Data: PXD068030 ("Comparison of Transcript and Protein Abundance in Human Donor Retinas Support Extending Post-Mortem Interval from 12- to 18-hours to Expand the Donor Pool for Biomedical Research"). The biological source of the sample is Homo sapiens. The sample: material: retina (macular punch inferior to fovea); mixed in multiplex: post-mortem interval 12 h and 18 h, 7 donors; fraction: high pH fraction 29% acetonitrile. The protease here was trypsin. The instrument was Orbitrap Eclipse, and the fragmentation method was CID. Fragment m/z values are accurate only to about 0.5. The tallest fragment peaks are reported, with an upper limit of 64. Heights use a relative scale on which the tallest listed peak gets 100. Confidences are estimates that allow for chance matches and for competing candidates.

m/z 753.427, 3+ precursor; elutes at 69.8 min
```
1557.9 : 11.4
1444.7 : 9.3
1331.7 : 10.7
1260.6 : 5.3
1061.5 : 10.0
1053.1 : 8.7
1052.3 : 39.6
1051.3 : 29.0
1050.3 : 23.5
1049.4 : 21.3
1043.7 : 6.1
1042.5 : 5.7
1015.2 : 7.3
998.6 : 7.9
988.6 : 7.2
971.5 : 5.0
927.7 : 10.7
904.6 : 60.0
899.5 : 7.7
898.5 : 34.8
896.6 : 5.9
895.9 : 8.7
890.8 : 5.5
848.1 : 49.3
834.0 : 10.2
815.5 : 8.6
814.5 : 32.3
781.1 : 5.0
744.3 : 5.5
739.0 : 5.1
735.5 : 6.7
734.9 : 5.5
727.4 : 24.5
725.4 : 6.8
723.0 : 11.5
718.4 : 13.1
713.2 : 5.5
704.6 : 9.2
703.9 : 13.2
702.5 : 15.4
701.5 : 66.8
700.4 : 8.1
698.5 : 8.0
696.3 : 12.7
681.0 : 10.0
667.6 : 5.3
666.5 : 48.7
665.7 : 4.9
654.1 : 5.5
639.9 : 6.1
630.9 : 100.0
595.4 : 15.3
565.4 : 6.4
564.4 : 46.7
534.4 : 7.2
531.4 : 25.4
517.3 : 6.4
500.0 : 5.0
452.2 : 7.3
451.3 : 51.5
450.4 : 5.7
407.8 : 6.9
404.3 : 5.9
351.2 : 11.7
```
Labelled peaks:
y1 +K[TMTpro]	451.3
y2 +L	564.4
y3 +H	701.5
y3^2	351.2
y4 +L	814.5
y4^2	407.8
y5 +I	927.7
y6 +A	998.6
y6^2	500.0
y9^2 +YQA	681.0
y11^2 +AE	781.1
b3 +[TMTpro]-YTE	698.5
b5 +AE	898.5
b6 +Y	1061.5
b6^2	531.4
b7^2 +Q	595.4
b8 +A	1260.6
b8^2	630.9
b9 +A	1331.7
b9^2	666.5
b10 +I	1444.7
b10^2	723.0
b11 +L	1557.9
b12^2 +H	848.1
b13^2 +L	904.6
y1+i	452.2
y2+i	565.4
y3+i	702.5
y4+i	815.5
b5+i	899.5
What it could be: {"[TMTpro]-YTEAEYQAAILHLK[TMTpro]": "very high, 99%"}
Molecular formula: C92[13C]14H166N20[15N]4O29; Explained intensity: 67%; Backbone bonds with an ion: 10 of 13; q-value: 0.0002; Residues the ladder does not order: Y1-E3, A4-E5